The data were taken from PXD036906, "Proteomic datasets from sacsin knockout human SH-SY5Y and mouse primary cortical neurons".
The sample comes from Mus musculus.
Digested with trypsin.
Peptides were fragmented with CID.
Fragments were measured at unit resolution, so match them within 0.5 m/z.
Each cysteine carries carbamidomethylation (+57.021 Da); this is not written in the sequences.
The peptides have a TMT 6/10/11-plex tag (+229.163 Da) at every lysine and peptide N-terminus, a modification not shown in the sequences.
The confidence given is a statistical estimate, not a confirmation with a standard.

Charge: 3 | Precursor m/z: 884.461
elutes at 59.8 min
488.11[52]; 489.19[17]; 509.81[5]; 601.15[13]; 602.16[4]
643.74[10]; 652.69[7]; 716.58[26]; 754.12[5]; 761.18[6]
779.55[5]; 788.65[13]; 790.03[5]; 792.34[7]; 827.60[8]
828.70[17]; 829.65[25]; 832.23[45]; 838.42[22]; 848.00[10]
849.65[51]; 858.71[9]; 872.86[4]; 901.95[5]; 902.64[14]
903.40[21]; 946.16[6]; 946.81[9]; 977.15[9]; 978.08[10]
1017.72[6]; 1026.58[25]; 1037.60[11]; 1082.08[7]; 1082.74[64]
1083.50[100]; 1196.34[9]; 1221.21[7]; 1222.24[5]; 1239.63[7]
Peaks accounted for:
488.11 y(4)
489.19 y(4) isotope
509.81 b(7)^2
601.15 y(5)
602.16 y(5) isotope
716.58 b(11)^2
761.18 y(6)
788.65 b(13)^2
838.42 b(14)^2
902.64 b(15)^2
903.40 b(6)
946.16 b(16)^2
977.15 y(8)
1082.74 b(18)^2
First choice: HPILVNDITAQGSVESCLPESR
Probability correct: 0.99
Molecular formula: C110[13C]4H188N31[15N]O38S
Matched intensity: 40%
Protein match: Serine/threonine-protein kinase LMTK2 (Lmtk2, Q3TYD6)
Location: 870-891
Residues the ladder does not order: H1-N6, I8-Q11, G12-S13, P19-R22